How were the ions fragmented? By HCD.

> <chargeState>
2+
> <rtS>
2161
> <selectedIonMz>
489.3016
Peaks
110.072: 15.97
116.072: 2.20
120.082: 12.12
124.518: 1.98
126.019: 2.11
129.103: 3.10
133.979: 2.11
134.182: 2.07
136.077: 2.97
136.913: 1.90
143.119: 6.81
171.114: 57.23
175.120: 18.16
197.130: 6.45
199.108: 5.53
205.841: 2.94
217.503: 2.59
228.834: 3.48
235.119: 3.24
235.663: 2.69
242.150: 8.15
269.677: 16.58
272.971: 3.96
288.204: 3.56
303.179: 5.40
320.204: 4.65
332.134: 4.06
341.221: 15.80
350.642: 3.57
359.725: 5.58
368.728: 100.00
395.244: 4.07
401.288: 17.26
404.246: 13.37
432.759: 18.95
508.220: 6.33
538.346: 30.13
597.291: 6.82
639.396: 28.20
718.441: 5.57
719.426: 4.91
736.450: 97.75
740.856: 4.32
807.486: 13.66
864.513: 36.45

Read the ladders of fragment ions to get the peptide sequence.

The precursor's neutral mass is 976.589 Da, given m/z 489.3016 and charge 2+.

Reading the y ions from the C-terminus, with water plus a proton (19.018) as the start:
y1 175.120: +156.102 = R
y2 288.204: +113.084 = L/I
y3 401.288: +113.084 = L/I
y4 538.346: +137.058 = H
y5 639.396: +101.050 = T
y6 736.450: +97.054 = P
y7 807.486: +71.036 = A
y8 864.513: +57.027 = G
Difference between MH+ and the last y ion: 113.08 = L/I

b fragments, read from the N-terminus, starting with one proton (1.007):
b2 171.114: +170.107 = tentatively A + V, or G + L/I, order unknown
b3 242.150: +71.036 = A

Match: LGAPTHILR, calculated mass 976.582 Da. Note that the steps do not separate L from I.

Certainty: confident
Fragment matches:
m/z 110.072: imm H
m/z 143.119: a2
m/z 171.114: b2
m/z 175.120: y1
m/z 199.108: int(PT)
m/z 242.150: b3
m/z 269.677: y4²⁺
m/z 288.204: y2
m/z 320.204: y5²⁺
m/z 359.725: y6-H2O²⁺
m/z 368.728: y6²⁺
m/z 395.244: y7-H2O²⁺
m/z 401.288: y3
m/z 404.246: y7²⁺
m/z 432.759: y8²⁺
m/z 538.346: y4
m/z 639.396: y5
m/z 718.441: y6-H2O
m/z 719.426: y6-NH3
m/z 736.450: y6
m/z 807.486: y7
m/z 864.513: y8